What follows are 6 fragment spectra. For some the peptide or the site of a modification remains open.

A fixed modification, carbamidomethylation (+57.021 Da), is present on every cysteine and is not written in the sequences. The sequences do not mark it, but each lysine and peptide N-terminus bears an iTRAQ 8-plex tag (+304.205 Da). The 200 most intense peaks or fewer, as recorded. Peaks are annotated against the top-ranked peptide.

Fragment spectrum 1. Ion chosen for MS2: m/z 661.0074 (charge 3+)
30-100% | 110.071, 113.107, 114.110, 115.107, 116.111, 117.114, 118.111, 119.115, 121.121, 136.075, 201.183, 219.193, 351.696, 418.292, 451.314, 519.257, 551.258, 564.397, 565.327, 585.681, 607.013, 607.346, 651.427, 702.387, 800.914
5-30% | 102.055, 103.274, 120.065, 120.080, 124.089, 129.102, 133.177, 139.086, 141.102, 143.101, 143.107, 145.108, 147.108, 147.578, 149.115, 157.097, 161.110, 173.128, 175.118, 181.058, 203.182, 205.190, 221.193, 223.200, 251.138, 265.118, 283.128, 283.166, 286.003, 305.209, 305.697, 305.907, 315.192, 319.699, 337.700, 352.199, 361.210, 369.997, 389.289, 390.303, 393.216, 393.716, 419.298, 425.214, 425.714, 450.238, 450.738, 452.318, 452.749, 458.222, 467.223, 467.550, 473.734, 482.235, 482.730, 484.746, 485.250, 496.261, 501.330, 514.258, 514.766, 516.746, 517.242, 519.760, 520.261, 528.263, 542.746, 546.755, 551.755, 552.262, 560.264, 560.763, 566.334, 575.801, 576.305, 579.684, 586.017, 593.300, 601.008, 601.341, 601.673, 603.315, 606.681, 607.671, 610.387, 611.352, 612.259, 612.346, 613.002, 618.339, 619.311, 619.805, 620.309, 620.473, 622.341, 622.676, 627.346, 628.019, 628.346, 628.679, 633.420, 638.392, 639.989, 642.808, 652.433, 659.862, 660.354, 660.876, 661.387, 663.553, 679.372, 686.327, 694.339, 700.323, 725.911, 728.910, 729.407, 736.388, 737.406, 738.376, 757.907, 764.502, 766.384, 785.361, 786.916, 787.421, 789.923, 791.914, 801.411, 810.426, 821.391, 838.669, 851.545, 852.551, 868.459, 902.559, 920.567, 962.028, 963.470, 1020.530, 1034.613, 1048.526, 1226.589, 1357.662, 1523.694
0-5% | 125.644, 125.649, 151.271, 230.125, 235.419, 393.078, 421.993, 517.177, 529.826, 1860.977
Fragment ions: 110.07 -> immonium H, 113.11 -> reporter, 114.11 -> reporter, 115.11 -> reporter, 116.11 -> reporter, 117.11 -> reporter, 118.11 -> reporter, 119.12 -> reporter, 121.12 -> reporter, 305.21 -> intact tag, 351.70 -> b3++, 352.20 -> b3++ M+1, 390.30 -> a1, 418.29 -> b1, 419.30 -> b1 M+1, 425.21 -> b4++, 425.71 -> b4++ M+1, 451.31 -> y1, 452.32 -> y1 M+1, 482.24 -> b5++, 482.73 -> b5++ M+1, 501.33 -> b2-CH4SO, 516.75 -> b6-H3PO4++, 517.24 -> b6-H3PO4++ M+1, 560.26 -> b7-H3PO4++, 560.76 -> b7-H3PO4++ M+1, 564.40 -> y2, 565.33 -> b2, 566.33 -> b2 M+1, 628.35 -> precursor-H3PO4+++, 628.68 -> precursor-H3PO4+++ M+1, 633.42 -> y3-H2O, 638.39 -> b3-CH4SO, 651.43 -> y3, 652.43 -> y3 M+1, 702.39 -> b3, 851.55 -> y5, 852.55 -> y5 M+1, 920.57 -> y6-H3PO4, 963.47 -> b5, 1034.61 -> y7-H3PO4
Peptide: LM(+15.99)HM(+15.99)NS(+79.97)SLSLK - confident
Precursor mass error: -1.6 ppm
Observed mass: 1980.000 Da
Residues the ladder does not order: S7-L8

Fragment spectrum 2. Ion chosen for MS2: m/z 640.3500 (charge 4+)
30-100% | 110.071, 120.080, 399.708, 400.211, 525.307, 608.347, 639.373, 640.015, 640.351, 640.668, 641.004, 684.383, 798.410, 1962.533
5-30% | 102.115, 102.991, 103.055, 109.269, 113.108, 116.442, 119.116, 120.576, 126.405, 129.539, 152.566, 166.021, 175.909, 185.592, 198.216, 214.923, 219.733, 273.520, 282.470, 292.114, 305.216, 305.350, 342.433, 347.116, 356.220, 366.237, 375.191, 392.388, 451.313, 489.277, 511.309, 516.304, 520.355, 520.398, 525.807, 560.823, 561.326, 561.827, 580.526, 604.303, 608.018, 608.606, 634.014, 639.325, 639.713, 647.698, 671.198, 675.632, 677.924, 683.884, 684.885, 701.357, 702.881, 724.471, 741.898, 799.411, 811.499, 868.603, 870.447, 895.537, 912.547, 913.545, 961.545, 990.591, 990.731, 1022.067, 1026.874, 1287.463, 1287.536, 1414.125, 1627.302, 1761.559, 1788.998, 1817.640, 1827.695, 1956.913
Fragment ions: no ion series assigned
Peptide: not identified
Observed mass: 2557.371 Da

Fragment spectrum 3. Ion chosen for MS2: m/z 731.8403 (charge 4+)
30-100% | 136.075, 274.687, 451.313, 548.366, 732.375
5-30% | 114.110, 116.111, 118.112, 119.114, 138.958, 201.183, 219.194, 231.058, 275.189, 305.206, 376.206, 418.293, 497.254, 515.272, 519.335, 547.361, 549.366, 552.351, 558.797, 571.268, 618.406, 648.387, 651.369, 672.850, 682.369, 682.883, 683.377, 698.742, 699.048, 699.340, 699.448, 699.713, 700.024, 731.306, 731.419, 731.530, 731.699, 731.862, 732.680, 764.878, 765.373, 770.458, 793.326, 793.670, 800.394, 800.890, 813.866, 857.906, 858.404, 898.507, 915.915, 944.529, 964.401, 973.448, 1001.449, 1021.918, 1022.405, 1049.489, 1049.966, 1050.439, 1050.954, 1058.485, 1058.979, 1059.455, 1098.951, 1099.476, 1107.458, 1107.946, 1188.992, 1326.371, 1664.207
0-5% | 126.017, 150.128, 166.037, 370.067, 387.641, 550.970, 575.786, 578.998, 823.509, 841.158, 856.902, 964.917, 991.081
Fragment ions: 114.11 -> reporter, 116.11 -> reporter, 118.11 -> reporter, 119.11 -> reporter, 136.08 -> immonium Y, 231.06 -> int DD, 274.69 -> y2++, 275.19 -> y2++ M+1, 305.21 -> intact tag, 418.29 -> b1, 451.31 -> y1, 519.34 -> b2, 548.37 -> y2, 549.37 -> y2 M+1, 558.80 -> b7++, 648.39 -> b3, 672.85 -> b9++, 764.88 -> b11-H3PO4++, 765.37 -> b11-H3PO4++ M+1, 800.39 -> b12-H3PO4++, 800.89 -> b12-H3PO4++ M+1, 813.87 -> b11++, 857.91 -> b13-H3PO4++, 858.40 -> b13-H3PO4++ M+1, 964.40 -> b14++, 964.92 -> b14++ M+1, 1001.45 -> b16-H3PO4++, 1021.92 -> b15++, 1022.41 -> b15++ M+1, 1050.44 -> b16++, 1050.95 -> b16++ M+1, 1058.49 -> b17-H3PO4++, 1098.95 -> b17-NH3++, 1107.46 -> b17++, 1107.95 -> b17++ M+1, 1188.99 -> b18++
Peptide: ITEPYHALDS(+79.97)DADDDGNYPK - confident
Precursor mass error: -1.8 ppm
Observed mass: 2923.332 Da
Residues the ladder does not order: P4-A7, L8-D9, S10-D11, A12-D14

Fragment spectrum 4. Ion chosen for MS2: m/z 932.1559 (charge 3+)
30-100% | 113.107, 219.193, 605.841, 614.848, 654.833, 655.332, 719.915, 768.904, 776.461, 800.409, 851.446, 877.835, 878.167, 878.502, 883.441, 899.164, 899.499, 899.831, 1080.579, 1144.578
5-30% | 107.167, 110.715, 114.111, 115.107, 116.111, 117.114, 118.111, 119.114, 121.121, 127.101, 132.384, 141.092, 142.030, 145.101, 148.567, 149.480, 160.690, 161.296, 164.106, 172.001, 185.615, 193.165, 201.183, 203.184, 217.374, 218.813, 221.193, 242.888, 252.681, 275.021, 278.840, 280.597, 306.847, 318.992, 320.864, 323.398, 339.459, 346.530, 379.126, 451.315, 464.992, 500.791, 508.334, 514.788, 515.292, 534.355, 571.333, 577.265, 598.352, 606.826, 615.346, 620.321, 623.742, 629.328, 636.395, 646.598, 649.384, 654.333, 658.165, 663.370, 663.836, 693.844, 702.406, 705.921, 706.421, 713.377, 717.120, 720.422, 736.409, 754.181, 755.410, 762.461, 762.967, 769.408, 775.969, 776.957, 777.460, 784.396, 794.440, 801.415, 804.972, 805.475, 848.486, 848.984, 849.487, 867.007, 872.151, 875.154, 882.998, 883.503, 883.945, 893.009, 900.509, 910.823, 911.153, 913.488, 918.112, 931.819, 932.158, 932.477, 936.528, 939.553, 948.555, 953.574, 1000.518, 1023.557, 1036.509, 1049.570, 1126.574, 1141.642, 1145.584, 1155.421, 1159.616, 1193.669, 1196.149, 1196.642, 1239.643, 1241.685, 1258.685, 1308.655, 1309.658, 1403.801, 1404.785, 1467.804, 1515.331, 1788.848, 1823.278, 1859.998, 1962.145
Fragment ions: no ion series assigned
Peptide: unidentified
Observed mass: 2793.446 Da

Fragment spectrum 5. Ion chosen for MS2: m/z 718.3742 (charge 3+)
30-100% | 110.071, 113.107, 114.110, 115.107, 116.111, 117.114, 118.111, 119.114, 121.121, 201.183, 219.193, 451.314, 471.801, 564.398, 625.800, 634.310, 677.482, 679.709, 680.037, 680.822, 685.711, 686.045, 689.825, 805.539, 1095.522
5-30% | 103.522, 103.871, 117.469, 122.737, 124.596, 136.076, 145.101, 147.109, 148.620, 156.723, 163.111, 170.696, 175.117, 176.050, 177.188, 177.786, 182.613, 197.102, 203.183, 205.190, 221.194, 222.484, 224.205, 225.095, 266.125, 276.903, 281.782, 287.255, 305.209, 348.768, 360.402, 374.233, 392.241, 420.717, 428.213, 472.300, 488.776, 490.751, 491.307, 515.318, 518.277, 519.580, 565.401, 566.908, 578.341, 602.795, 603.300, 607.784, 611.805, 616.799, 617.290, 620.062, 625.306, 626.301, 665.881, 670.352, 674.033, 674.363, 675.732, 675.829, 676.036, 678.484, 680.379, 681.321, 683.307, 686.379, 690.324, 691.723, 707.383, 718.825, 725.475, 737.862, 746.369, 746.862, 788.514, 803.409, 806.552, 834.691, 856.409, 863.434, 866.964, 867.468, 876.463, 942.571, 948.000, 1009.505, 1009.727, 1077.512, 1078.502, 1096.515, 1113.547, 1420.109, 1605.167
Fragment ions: 110.07 -> immonium H, 113.11 -> reporter, 114.11 -> reporter, 115.11 -> reporter, 116.11 -> reporter, 117.11 -> reporter, 118.11 -> reporter, 119.11 -> reporter, 121.12 -> reporter, 136.08 -> immonium Y, 197.10 -> int SH-CO, 225.10 -> int SH, 266.13 -> int HQ, 305.21 -> intact tag, 392.24 -> b1, 451.31 -> y1, 471.80 -> y5++, 472.30 -> y5++ M+1, 491.31 -> b2, 515.32 -> y6++, 564.40 -> y2, 565.40 -> y2 M+1, 578.34 -> b3, 625.80 -> b9-H3PO4++, 626.30 -> b9-H3PO4++ M+1, 677.48 -> y3, 678.48 -> y3 M+1, 685.71 -> precursor-H3PO4+++, 686.05 -> precursor-H3PO4+++ M+1, 686.38 -> precursor-H3PO4+++ M+2, 689.83 -> b10-H3PO4++, 690.32 -> b10-H3PO4++ M+1, 707.38 -> b4, 746.37 -> b11-H3PO4++, 746.86 -> b11-H3PO4++ M+1, 788.51 -> y4-NH3, 805.54 -> y4, 806.55 -> y4 M+1, 863.43 -> b6-H3PO4
Peptide: SVSES(+79.97)SYSHQLIK - leaning or SVSESS(+79.97)YSHQLIK - doubtful
Localization is not certain.
Observed mass: 2152.101 Da

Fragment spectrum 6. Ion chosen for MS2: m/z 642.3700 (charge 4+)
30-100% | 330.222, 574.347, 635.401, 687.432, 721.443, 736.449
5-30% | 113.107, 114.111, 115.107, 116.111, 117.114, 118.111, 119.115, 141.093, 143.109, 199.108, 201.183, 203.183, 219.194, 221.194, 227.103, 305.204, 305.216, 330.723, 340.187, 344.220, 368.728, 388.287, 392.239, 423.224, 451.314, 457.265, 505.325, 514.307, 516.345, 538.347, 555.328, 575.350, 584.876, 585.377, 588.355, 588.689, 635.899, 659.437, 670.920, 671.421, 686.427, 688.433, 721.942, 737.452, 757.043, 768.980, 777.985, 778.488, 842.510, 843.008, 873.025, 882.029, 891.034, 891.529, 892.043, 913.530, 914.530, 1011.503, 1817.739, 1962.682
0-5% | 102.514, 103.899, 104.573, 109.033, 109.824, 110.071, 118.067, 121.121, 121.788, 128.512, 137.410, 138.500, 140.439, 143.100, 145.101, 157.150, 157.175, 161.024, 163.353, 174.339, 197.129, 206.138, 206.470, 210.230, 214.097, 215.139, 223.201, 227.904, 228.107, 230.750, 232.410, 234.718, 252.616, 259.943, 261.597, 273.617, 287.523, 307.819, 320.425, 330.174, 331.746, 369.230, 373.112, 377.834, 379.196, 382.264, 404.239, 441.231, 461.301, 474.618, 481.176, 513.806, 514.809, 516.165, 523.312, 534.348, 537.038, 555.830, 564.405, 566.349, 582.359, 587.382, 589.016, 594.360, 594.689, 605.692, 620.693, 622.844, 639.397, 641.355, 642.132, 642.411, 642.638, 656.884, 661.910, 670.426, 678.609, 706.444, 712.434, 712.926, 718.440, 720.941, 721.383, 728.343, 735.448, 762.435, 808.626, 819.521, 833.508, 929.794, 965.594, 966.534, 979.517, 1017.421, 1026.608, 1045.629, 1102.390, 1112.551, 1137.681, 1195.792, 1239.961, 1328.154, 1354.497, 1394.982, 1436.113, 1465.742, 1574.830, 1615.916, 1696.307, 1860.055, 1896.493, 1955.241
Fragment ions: 113.11 -> reporter, 114.11 -> reporter, 115.11 -> reporter, 116.11 -> reporter, 117.11 -> reporter, 118.11 -> reporter, 119.12 -> reporter, 121.12 -> reporter, 197.13 -> int LT-H2O, 199.11 -> int PT, 215.14 -> int LT, 227.10 -> int PE, 228.11 -> int PE M+1, 305.22 -> intact tag, 340.19 -> int IPE, 368.73 -> y4++, 369.23 -> y4++ M+1, 392.24 -> b1, 441.23 -> int PELT, 451.31 -> y1, 505.33 -> b2, 516.35 -> int TK-H2O, 534.35 -> int TK, 538.35 -> y2, 574.35 -> b3-H3PO4, 575.35 -> b3-H3PO4 M+1, 584.88 -> y5++, 585.38 -> y5++ M+1, 594.36 -> y11+++, 594.69 -> y11+++ M+1, 635.40 -> y6++, 635.90 -> y6++ M+1, 639.40 -> y3, 661.91 -> y7-H2O++, 670.92 -> y7++, 671.42 -> y7++ M+1, 687.43 -> b4-H3PO4, 688.43 -> b4-H3PO4 M+1, 706.44 -> int TATK, 712.43 -> y8-H2O++, 712.93 -> y8-NH3++, 718.44 -> y4-H2O, 721.44 -> y8++, 721.94 -> y8++ M+1, 736.45 -> y4, 737.45 -> y4 M+1, 768.98 -> y9-H2O++, 777.99 -> y9++, 778.49 -> y9++ M+1, 833.51 -> y10-H2O++, 842.51 -> y10++, 843.01 -> y10++ M+1, 882.03 -> y11-H2O++, 891.03 -> y11++, 891.53 -> y11++ M+1, 892.04 -> y11++ M+2, 913.53 -> b6-H3PO4, 914.53 -> b6-H3PO4 M+1, 1011.50 -> b6, 1026.61 -> b7-H3PO4
Peptide: SLS(+79.97)IPELTATKPTSK isolated at M+1 - confident
Observed mass: 2565.451 Da (M+1 peak)
Residues the ladder does not order: S3-I4

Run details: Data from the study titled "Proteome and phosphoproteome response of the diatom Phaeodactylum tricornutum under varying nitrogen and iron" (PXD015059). Organism(s): Phaeodactylum tricornutum. Trypsin digestion, iTRAQ 8-plex labelling, fractionation, IMAC phosphopeptide enrichment for phospho runs, LC-MS/MS on LTQ Orbitrap Velos or Velos Pro. The experiment used LTQ Orbitrap Velos as its mass spectrometer.